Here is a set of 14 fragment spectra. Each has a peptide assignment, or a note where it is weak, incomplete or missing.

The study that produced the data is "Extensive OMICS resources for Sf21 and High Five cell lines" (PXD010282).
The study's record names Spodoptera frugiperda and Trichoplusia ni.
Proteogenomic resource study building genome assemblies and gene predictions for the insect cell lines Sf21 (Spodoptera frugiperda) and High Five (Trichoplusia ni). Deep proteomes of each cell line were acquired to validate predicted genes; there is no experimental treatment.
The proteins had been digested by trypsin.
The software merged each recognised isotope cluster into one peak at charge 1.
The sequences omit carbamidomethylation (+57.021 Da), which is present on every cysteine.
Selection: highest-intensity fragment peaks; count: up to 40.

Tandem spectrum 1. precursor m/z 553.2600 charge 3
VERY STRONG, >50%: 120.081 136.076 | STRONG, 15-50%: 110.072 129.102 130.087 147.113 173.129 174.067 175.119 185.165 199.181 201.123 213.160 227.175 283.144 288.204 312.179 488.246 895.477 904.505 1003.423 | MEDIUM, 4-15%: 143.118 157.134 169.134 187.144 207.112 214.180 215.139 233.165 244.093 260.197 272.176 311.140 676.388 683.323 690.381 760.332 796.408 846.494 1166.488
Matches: not identified

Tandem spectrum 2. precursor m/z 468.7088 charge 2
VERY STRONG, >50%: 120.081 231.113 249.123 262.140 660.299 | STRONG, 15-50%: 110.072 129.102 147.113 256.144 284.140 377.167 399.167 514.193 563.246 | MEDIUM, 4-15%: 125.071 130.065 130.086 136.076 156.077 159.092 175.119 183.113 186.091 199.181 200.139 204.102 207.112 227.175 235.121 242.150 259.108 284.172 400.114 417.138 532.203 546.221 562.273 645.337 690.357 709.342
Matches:
* EFPWDDK [fairly high, 95%]
Peak assignments: y1 147.113, y2 262.140, y3 377.167, y4 563.246, y5 660.299, y1-H2O 129.102, y1-NH3 130.086, y4-NH3 546.221, b2-H2O 259.108, a2 249.123, PW-CO internal 256.144, PW internal 284.140, PWD internal 399.167, WDD internal 417.138, PWDD internal 514.193, immonium F 120.081, immonium W 159.092

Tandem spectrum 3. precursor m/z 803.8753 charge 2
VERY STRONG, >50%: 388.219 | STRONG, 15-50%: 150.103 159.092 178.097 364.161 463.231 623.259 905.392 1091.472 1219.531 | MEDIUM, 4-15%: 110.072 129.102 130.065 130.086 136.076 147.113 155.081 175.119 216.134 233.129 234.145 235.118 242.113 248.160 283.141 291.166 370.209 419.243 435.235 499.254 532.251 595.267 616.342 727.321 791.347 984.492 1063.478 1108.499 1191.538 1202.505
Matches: no peptide assigned

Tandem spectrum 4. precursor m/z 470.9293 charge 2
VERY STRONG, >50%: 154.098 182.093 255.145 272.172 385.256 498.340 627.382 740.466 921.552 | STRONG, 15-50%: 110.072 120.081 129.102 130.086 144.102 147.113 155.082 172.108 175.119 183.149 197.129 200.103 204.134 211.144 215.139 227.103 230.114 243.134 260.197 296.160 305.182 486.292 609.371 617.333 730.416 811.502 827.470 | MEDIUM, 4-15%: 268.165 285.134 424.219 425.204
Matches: not identified

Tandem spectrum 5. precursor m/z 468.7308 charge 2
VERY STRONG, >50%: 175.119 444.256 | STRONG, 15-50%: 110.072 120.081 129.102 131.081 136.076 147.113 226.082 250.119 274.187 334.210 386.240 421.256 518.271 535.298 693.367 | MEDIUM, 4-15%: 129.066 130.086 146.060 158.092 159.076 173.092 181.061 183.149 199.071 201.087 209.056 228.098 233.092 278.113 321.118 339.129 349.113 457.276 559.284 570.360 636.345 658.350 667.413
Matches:
* ENGTNFVR [high, 99%]
Peak assignments: y1 175.119, y2 274.187, y3 421.256, y4 535.298, y5 636.345, y6 693.367, y1-NH3 158.092, y4-NH3 518.271, b2-H2O 226.082, immonium F 120.081

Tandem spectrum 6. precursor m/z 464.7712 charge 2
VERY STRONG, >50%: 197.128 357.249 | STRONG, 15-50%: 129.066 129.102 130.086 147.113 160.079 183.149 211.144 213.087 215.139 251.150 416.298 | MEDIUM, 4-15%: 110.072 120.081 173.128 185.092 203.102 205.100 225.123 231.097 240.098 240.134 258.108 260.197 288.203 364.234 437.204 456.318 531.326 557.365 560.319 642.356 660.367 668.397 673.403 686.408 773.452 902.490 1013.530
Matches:
* EIETVPLK [high, 98%]
Peak assignments: y1 147.113, y2 260.197, y3 357.249, y4 456.318, y5 557.365, y6 686.408, y1-H2O 129.102, y1-NH3 130.086, y6-H2O 668.397, b2-H2O 225.123, a2 215.139

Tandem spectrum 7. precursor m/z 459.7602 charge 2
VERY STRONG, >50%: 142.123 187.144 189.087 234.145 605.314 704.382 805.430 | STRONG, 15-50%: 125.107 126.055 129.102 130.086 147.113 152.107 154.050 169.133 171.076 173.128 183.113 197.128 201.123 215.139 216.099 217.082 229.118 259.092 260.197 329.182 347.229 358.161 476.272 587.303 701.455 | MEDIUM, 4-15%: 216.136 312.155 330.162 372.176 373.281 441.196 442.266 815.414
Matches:
* LTVEELSK [high, 99%]
Peak assignments: y1 147.113, y2 234.145, y3 347.229, y4 476.272, y5 605.314, y6 704.382, y7 805.430, b2 215.139, y1-H2O 129.102, y1-NH3 130.086, y2-H2O 216.136, y5-H2O 587.303, b2-H2O 197.128, a2 187.144, TV-CO internal 173.128, TV-H2O internal 183.113, TV internal 201.123, VE internal 229.118, EE internal 259.092, VEE internal 358.161, EEL internal 372.176

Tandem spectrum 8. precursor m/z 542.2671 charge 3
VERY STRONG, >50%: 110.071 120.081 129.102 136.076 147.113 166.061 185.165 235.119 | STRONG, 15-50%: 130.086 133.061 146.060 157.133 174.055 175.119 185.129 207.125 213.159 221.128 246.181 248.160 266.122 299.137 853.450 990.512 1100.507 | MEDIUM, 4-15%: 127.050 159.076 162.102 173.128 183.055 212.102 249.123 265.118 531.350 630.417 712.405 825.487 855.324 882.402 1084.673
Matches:
* NILNVDSDDNHQLK [low, 50%]
* TFLRCGDNAQNTVK isolated at M+1 [very low, 15%]
* anything else [very low, 35%]
Peak assignments, taking the likeliest candidate: y1 147.113, b10 1100.507, y1-H2O 129.102, y1-NH3 130.086, immonium H 110.071

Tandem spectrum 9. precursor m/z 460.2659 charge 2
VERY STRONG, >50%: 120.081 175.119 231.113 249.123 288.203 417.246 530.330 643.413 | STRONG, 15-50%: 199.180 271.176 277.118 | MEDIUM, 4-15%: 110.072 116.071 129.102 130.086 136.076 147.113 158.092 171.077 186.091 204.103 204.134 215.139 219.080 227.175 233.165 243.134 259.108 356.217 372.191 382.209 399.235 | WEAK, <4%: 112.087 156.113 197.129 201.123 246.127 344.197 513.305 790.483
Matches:
* EFLLELR [fairly high, 95%]
Peak assignments: y1 175.119, y2 288.203, y3 417.246, y4 530.330, y5 643.413, y6 790.483, b2 277.118, y1-NH3 158.092, y2-NH3 271.176, y3-H2O 399.235, y4-NH3 513.305, b2-H2O 259.108, b3-H2O 372.191, a2 249.123, LL-CO internal 199.180, LE-CO internal 215.139, LL internal 227.175, LE internal 243.134, LLE internal 356.217, immonium R-NH3 112.087, immonium F 120.081

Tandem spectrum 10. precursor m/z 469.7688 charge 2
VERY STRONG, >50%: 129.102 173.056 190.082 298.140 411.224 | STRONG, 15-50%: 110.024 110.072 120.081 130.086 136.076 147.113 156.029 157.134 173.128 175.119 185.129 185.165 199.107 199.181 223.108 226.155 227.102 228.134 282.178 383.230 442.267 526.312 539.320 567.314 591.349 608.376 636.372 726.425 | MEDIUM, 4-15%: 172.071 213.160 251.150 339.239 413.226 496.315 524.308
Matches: no peptide assigned

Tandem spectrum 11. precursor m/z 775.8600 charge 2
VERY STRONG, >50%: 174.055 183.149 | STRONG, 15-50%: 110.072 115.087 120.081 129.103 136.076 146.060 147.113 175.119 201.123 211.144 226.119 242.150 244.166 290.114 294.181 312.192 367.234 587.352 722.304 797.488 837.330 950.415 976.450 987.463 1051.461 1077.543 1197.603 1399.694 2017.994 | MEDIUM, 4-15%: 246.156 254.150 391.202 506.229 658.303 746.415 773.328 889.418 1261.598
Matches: unknown

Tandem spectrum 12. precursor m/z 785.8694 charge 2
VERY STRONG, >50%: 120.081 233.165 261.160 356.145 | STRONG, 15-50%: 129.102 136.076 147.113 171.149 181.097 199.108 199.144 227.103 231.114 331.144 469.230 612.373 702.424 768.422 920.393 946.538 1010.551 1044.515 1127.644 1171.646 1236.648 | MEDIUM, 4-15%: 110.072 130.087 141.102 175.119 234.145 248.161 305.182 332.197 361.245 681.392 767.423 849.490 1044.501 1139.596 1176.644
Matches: unassigned

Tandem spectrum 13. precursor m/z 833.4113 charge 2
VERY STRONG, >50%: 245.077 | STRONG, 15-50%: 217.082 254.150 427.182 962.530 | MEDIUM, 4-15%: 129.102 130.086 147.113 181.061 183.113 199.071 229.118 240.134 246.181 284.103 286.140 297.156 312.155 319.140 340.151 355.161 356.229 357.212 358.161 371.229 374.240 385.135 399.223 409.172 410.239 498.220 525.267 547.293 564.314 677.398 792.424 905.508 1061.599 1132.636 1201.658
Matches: no confident match

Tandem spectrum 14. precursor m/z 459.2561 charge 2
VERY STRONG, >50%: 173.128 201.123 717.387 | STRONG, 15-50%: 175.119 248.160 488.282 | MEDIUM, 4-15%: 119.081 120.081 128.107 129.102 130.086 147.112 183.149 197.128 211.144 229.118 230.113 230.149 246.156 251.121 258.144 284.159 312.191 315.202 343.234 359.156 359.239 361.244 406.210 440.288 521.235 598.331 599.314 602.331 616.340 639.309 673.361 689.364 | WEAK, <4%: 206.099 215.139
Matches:
* SITQELAR [high, 98%]
Peak assignments: y1 175.119, y2 246.156, y3 359.239, y4 488.282, y5 616.340, y6 717.387, b2 201.123, y5-H2O 598.331, y5-NH3 599.314, b3-H2O 284.159, a2 173.128, IT-H2O internal 197.128, IT internal 215.139, TQ internal 230.113, TQE internal 359.156